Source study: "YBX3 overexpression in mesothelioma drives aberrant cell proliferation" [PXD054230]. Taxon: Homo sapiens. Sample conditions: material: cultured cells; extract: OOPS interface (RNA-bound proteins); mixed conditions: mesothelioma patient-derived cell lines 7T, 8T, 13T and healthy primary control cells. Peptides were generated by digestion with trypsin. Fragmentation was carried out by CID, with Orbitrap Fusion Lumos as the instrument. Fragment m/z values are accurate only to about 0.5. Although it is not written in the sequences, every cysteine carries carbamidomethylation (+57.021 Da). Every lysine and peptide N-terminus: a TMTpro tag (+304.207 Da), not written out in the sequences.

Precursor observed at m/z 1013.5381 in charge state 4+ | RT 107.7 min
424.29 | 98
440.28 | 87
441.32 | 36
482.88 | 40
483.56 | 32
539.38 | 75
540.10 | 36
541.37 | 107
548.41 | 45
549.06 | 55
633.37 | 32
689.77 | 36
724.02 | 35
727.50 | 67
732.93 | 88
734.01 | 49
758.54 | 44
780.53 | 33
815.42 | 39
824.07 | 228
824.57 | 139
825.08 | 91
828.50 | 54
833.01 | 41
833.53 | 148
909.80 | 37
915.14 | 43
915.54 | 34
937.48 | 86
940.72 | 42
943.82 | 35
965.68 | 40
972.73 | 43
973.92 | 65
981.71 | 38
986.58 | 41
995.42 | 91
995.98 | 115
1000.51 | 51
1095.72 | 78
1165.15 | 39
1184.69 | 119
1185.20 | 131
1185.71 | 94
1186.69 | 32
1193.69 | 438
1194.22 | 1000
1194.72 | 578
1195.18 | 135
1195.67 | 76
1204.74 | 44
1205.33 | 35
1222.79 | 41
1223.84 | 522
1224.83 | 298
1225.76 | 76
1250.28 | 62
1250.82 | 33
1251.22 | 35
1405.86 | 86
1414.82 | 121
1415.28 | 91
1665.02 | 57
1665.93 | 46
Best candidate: ATGVFTTLQPGSSIPPYNTEVTETTIVITWTPAPR at M+1 - 85%
Explained intensity: 31% | Bond coverage: 11 of 34 | Source protein: Fibronectin (FN1, P02751) | Location: 1078-1112 | Species: Homo sapiens | Residues whose order the peaks leave open: A1-V4, T6-L8, P10-S12, P15-I28, P32-R35
Identified fragments: 440.28: y4+, 541.37: y5+, 633.37: b4+, 727.50: y6+, 732.93: b12++, 780.53: b5+, 828.50: y7+, 1095.72: b8+, 1184.69: y21-H2O++, 1193.69: y21++, 1223.84: b9+, 1224.83: b9+ iso1, 1250.28: y22++, 1665.02: b14+, 1665.93: b14+ iso1